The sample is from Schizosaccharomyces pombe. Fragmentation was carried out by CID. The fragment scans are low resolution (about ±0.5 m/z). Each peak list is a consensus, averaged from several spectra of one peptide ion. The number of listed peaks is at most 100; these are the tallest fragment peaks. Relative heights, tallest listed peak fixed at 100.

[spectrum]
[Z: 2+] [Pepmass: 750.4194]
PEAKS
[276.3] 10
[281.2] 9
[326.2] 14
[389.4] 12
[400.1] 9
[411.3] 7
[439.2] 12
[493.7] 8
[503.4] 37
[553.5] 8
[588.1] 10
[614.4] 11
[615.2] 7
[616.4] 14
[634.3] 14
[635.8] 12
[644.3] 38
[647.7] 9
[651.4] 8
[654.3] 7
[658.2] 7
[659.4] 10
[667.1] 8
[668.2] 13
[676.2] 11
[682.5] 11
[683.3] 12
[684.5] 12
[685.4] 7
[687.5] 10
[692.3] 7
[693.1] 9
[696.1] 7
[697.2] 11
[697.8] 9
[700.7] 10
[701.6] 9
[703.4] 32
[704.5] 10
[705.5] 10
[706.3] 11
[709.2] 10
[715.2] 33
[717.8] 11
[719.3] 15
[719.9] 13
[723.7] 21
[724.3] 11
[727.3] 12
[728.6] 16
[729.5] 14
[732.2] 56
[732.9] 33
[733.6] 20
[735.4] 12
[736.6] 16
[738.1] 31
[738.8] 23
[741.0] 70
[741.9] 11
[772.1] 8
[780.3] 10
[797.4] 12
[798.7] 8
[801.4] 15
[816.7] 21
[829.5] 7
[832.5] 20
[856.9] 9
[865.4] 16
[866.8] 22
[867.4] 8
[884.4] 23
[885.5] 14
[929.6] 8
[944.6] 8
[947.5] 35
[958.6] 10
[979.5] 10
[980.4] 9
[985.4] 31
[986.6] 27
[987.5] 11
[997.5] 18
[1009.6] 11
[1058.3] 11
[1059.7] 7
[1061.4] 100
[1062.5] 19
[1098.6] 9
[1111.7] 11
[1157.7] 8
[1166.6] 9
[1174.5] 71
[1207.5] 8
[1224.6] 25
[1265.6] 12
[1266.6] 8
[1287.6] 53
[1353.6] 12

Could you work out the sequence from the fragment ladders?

Precursor: m/z 750.4194; charge: 2+; neutral mass: 1498.824 Da.

Starting from water plus a proton (19.018), the y series reads from the C-terminus:
y ion 503.4: +484.4 = a gap (residues unknown)
y ion 616.4: +113.0 = L/I
y ion 703.4: +87.0 = S
y ion 832.5: +129.1 = E
y ion 947.5: +115.0 = D
y ion 1061.4: +113.9 = N
y ion 1174.5: +113.1 = L/I
y ion 1287.6: +113.1 = L/I
Difference between MH+ and the last y ion: 212.2 = a gap that may be D + P, or L/I + V (this step gives no order)

With a proton (1.007) as the starting point, the b ladder from the N-terminus reads:
b ion 326.2: +325.2 = a gap (residues unknown)
b ion 439.2: +113.0 = L/I
b ion 553.5: +114.3 = N
b ion 797.4: +243.9 = a gap that may be D + E, or F + P, or L/I + M, or M(+15.99) + P (this step gives no order)
b ion 884.4: +87.0 = S
b ion 997.5: +113.1 = L/I
b ion 1224.6: +227.1 = a gap that may be A + R, or K/Q + V, or L/I + N (this step gives no order)
b ion 1353.6: +129.0 = E
The whole peptide (MH+ - H2O) lies 128.2 above the last b ion, matching K/Q

Together the steps give [gap 212.2]LLNDESL[gap 227.1]E(K/Q), with each open stretch written as its mass. Read L as L or I.

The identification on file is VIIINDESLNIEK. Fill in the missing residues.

212.2: VI, 212.152 by calculation
227.1: NI, 227.127 by calculation
Total: 1498.824 Da calculated, 1498.824 Da from the precursor.

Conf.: 99%
Peaks accounted for: 1061.4 = y9+, 1174.5 = y10+, 741.0 = precursor-H2O++, 1287.6 = y11+, 644.3 = y11++, 503.4 = y4+, 947.5 = y8+, 703.4 = y6+, 1224.6 = b11+, 884.4 = b8+, 832.5 = y7+, 1062.5 = y9+ 13C, 997.5 = b9+, 326.2 = b3+, 885.5 = b8+ 13C, 616.4 = y5+, 439.2 = b4+, 797.4 = b7+, 1353.6 = b12+, 704.5 = y6+ 13C, 979.5 = b9-H2O+, 1207.5 = b11-NH3+, 553.5 = b5+, 867.4 = b8-NH3+, 411.3 = a4+